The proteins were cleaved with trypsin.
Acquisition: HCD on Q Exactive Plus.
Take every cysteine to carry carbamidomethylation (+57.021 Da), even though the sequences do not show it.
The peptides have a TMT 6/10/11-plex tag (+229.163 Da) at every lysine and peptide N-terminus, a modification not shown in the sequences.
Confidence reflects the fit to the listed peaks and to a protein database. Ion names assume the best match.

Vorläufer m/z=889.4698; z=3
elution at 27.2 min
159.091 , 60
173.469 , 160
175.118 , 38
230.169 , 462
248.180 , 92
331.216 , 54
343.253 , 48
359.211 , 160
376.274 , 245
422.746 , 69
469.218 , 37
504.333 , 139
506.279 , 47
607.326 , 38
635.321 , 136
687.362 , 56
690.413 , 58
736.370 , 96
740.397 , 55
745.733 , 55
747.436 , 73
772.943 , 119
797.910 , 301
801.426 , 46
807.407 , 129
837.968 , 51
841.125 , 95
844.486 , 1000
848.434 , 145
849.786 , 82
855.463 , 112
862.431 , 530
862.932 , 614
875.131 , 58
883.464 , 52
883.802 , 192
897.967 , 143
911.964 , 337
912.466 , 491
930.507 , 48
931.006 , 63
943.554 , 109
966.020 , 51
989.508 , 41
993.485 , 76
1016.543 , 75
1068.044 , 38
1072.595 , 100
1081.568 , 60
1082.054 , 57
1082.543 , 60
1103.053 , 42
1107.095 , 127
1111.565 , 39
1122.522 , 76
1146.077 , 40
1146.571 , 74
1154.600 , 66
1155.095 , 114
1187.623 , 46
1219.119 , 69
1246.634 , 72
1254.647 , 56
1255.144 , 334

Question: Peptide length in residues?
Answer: Residues: 16.

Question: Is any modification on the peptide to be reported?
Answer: No, there is none to report.

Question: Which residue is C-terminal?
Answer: K (lysine).

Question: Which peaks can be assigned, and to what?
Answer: 376.274 = y1 +K; 504.333 = y2 +Q; 690.413 = y3 +W; 747.436 = y4 +G; 844.486 = y5 +P; 422.746 = y5^2; 943.554 = y6 +V; 1072.595 = y7 +E; 1187.623 = y8 +D; 772.943 = y9^2 +K; 930.507 = y11^2 +WE; 966.020 = y12^2 +A; 1016.543 = y13^2 +T; 1154.600 = y15^2 +FE; 359.211 = b1 +E; 506.279 = b2 +F; 635.321 = b3 +E; 736.370 = b4 +T; 807.407 = b5 +A; 993.485 = b6 +W; 1122.522 = b7 +E; 740.397 = b8^2 +K; 797.910 = b9^2 +D; 862.431 = b10^2 +E; 911.964 = b11^2 +V; 1146.077 = b15^2; 331.216 = a1; 607.326 = a3; 883.464 = precursor-H2O^3; 883.802 = precursor-NH3^3; 469.218 = PGWQ internal; 159.091 = immonium W; 230.169 = intact tag; 862.932 = b10^2+i; 912.466 = b11^2+i; 931.006 = y11^2+i; 1146.571 = b15^2+i; 1155.095 = y15^2+i

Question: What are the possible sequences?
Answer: EFETAWEKDEVPGWQK (99%)

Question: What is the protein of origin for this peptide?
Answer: RNA splicing factor PRP9-like protein (CTHT_0027610, G0S767, Chaetomium thermophilum), residues 216 to 231.